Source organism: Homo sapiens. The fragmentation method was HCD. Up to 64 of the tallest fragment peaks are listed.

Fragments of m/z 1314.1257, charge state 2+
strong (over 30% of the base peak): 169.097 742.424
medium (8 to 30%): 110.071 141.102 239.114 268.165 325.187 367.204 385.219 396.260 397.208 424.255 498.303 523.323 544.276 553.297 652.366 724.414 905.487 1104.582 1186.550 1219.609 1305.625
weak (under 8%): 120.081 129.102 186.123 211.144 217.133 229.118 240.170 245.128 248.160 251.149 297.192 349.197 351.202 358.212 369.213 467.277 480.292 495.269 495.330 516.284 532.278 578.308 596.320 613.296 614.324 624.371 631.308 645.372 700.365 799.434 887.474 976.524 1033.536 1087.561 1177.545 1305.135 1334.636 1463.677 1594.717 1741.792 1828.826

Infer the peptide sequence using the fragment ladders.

With a charge of 2+, the precursor at m/z 1314.1257 amounts to 2626.237 Da as a neutral molecule.

y series | from C-terminus | start H2O + H+ (19.018):
y2 248.160: +229.142 = a gap that fits K + T (order open)
y3 385.219: +137.059 = H
y4 498.303: +113.084 = L/I
y5 645.372: +147.069 = F
y6 742.424: +97.052 = P
y7 905.487: +163.063 = Y
y8 976.524: +71.037 = A
y9 1104.582: +128.058 = Q
y10 1219.609: +115.027 = D
y11 1334.636: +115.027 = D
y12 1463.677: +129.041 = E
y13 1594.717: +131.040 = M
y14 1741.792: +147.075 = F
y15 1828.826: +87.034 = S
Final y -> MH+: 798.42 = unidentified residues

We read the b series from the N-terminus, starting from a proton (1.007):
b 424.255: +423.248 = unidentified residues
b 523.323: +99.068 = V
b 652.366: +129.043 = E
b 799.434: +147.068 = F
b 1033.536: +234.102 = a gap that fits A + Y, or F + S, or H + P (order open)

These singly charged ions give only part of the sequence: [423.248]VEFSFMEDDQAYPFLH[229.142]. L = Leu or Ile.

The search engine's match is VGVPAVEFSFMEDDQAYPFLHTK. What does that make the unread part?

423.248 = VGVPA (calculated 423.248)
229.142 = TK (calculated 229.143)
Total: 2626.241 Da calculated, 2626.237 Da from the precursor.

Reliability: confident, 99%
Fragment ions:
y6	742.424
int. PA	169.097
y20 2+	1186.550
y3	385.219
int. PAVE	397.208
int. VPA	268.165
b5	424.255
y7	905.487
int. PA-CO	141.102
int. PAVEF	544.276
b6	523.323
y4	498.303
y6-H2O	724.414
int. GVPA	325.187
y10	1219.609
y9	1104.582
imm. H	110.071
int. HT	239.114
a5	396.260
precursor-NH3 2+	1305.625
b7	652.366
y8	976.524
imm. F	120.081
b8	799.434
y12	1463.677
y9-NH3	1087.561
y11	1334.636
int. PFLH	495.269
a6	495.330
int. LH	251.149
y13	1594.717
y2	248.160
int. PFLHT	596.320
int. PF	245.128
y20-H2O 2+	1177.545
int. VE	229.118
int. PF-CO	217.133
y15	1828.826
int. PAVEFS	631.308
y7-H2O	887.474
a7	624.371
y5	645.372
y14	1741.792
y4-H2O	480.292
int. PFL	358.212
a2	129.102
b10	1033.536